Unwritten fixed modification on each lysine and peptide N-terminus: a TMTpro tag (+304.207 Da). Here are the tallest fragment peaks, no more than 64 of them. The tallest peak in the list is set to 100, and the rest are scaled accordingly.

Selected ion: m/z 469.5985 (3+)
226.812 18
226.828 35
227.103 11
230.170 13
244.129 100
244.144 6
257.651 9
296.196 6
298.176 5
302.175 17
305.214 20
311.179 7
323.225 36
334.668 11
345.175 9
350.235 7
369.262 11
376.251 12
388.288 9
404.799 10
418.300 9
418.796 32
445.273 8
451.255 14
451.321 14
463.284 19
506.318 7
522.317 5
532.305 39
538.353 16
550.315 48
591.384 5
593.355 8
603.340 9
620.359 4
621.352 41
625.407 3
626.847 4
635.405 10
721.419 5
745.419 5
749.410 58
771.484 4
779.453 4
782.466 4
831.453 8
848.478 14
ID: ASSAQVITTPQ - 99%
Chemical formula: C54[13C]7H104N14[15N]2O21
Calculated monoisotopic mass: 1405.7737 Da
Backbone bonds with an ion: 8 of 10
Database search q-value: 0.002
From protein: Dipeptidyl anminopeptidase (Bd2519, Q6MK90)
Position in protein: 649-659
Neutral mass: 1405.774 Da
Labelled peaks: 227.103 y2-NH3, 244.129 y2, 305.214 tag ion, 345.175 y3, 376.251 b1, 445.273 b2-H2O, 463.284 b2, 522.317 a3, 532.305 b3-H2O, 550.315 b3, 593.355 a4, 603.340 b4-H2O, 621.352 b4, 721.419 a5, 749.410 b5, 831.453 b6-NH3, 848.478 b6

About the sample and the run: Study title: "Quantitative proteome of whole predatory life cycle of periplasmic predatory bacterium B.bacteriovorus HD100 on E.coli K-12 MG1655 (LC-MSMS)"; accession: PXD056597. The sample under study is from Bdellovibrio bacteriovorus HD100. Recorded for this sample: strain: HD100 and K-12 MG1655; material: cell pellet; genotype: wild type; medium: Ca/HEPES buffer. Peptides were generated by digestion with trypsin. Recorded on Orbitrap Fusion Lumos.